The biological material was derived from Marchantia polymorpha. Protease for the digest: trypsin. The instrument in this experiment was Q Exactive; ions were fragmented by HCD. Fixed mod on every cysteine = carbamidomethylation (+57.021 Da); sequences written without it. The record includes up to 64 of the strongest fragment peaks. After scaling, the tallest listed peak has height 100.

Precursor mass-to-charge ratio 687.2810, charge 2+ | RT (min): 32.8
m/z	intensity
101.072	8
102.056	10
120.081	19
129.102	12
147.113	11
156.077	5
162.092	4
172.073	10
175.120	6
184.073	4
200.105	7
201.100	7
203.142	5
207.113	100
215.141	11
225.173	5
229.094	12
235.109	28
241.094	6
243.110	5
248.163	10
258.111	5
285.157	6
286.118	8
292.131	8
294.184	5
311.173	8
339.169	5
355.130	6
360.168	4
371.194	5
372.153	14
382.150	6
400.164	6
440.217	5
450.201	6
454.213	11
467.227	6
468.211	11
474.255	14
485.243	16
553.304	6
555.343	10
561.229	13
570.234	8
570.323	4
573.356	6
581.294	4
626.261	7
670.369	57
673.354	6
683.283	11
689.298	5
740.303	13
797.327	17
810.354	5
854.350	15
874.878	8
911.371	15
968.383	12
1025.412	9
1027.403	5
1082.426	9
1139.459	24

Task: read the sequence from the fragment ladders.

Precursor m/z 687.2810 at 2+ works out to 1372.547 Da neutral mass.

The y series is read from the C-terminus and starts from water plus a proton (19.018):
y1 147.113: +128.095 = K
y2 294.184: +147.071 = F
y3 454.213: +160.029 = C(+57.02)
y5 626.261: +172.048 = a gap consistent with D + G
y6 683.283: +57.022 = G
y7 740.303: +57.020 = G
y8 797.327: +57.024 = G
y9 854.350: +57.023 = G
y10 911.371: +57.021 = G
y11 968.383: +57.012 = G
y12 1025.412: +57.029 = G
y13 1082.426: +57.014 = G
y14 1139.459: +57.033 = G
MH+ exceeds the last y ion by 234.10, corresponding to a gap consistent with A + Y, or F + S, or H + P

Here is the b series, read from the N-terminus and starting from a proton (1.007):
b2 235.109: +234.102 = a gap consistent with A + Y, or F + S, or H + P
b3 292.131: +57.022 = G

These singly charged ions give only part of the sequence: [gap 234.102]GGGGGGGGG[gap 172.048]CFK.

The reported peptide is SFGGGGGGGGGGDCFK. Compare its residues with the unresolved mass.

234.102: SF, 234.100 by calculation
172.048: GD, 172.048 by calculation
Peptide mass: 1372.547 Da (calculated).

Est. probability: 99%
Annotated peaks: 120.081: immonium F; 129.102: y1-H2O; 147.113: y1; 172.073: internal-GGG; 207.113: a2; 229.094: internal-GGGG; 235.109: b2; 292.131: b3; 294.184: y2; 454.213: y3; 561.229: y14-H2O++; 570.234: y14++; 626.261: y5; 683.283: y6; 740.303: y7; 797.327: y8; 854.350: y9; 911.371: y10; 968.383: y11; 1025.412: y12; 1082.426: y13; 1139.459: y14